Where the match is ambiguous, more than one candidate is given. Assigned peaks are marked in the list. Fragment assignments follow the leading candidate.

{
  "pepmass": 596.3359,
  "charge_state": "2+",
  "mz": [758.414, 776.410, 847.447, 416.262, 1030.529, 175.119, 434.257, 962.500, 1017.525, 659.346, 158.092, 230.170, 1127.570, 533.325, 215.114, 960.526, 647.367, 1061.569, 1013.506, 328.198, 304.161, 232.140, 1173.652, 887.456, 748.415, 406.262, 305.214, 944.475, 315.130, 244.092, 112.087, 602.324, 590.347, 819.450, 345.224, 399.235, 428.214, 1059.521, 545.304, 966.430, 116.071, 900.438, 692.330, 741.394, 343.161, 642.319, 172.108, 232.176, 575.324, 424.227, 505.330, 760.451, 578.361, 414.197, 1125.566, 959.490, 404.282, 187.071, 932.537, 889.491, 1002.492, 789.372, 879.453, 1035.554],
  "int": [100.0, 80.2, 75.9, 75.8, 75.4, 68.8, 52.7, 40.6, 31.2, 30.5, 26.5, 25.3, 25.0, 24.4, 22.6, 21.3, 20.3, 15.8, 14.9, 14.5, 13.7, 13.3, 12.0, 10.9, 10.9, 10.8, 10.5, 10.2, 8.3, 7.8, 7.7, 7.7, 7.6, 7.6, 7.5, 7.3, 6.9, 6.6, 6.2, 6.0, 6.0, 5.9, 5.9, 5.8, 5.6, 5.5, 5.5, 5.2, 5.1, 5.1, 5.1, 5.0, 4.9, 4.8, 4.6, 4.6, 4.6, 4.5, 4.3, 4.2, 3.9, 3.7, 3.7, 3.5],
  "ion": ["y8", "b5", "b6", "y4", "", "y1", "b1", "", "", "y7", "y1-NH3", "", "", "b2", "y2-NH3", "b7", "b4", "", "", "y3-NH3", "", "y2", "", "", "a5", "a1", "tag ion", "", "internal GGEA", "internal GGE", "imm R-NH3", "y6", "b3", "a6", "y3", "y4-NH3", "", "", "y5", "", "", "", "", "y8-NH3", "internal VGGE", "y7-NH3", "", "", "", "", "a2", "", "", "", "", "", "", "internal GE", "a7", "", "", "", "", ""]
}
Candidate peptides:
#1 [+304.2071]-EVGGEALGR: 99%
Modifications: a TMTpro tag on the N-terminus; Chemical formula: C44[13C]7H87N13[15N]2O17; Error: -0.6 ppm; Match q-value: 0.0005; Peptide ends: one end was not made by the enzyme; Stretches of unproven order: none

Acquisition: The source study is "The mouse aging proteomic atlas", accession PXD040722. The sample derives from Mus musculus. The protease used was trypsin. Measurements were performed with Orbitrap Fusion Lumos as the instrument.